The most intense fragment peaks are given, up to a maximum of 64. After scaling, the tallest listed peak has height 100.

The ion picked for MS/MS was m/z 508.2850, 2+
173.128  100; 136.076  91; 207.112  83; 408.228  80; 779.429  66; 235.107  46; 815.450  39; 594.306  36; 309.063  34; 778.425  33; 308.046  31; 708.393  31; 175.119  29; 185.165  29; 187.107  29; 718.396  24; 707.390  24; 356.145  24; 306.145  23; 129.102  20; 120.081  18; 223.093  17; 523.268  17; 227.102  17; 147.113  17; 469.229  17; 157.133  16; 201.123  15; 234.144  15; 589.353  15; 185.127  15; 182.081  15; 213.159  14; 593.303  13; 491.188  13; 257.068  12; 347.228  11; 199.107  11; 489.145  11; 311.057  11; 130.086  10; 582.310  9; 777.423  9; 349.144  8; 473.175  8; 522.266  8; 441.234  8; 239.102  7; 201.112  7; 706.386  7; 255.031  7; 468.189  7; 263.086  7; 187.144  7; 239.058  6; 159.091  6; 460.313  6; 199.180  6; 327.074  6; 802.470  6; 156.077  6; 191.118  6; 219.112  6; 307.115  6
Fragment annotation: 129.102: y1-H2O, 130.086: y1-NH3, 147.113: y1, 173.128: a2, 201.123: b2, 234.144: y2, 347.228: y3, 356.145: int PEE, 408.228: y7^2+, 460.313: y4, 469.229: int LPEE, 582.310: int PEEIL, 589.353: y5, 718.396: y6, 815.450: y7
Proposed peptide: SLPEEILSK [almost certain]
Mods: none; Calculated mass: 1014.5597 Da; Precursor error: -4.2 ppm; Explained intensity: 30%; Cleavages seen: 7 of 8; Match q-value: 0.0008; Neutral mass: 1014.555 Da; Order not fixed by the main ion series: S1-L2

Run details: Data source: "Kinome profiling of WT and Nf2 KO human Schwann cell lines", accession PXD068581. The sample was obtained from Homo sapiens. Cell lysates (1 mg protein) enriched on multiplexed kinase inhibitor beads (MIB), eluted, reduced, alkylated, trypsin digested, desalted; nanoLC C18 120-min gradient, Orbitrap data-dependent HCD MS/MS. Conditions of this sample: strain: hTERT ipn02.3 2lambda Schwann cell line; material: cultured Schwann cells; genotype: NF2 knockout; clone: NF2 knockout clone 3; medium: DMEM with 10% fetal bovine serum; extract: multiplexed kinase inhibitor bead (MIB) enrichment. Proteolysis: trypsin. The mass spectrometer used was Q Exactive HF, with HCD as the fragmentation method.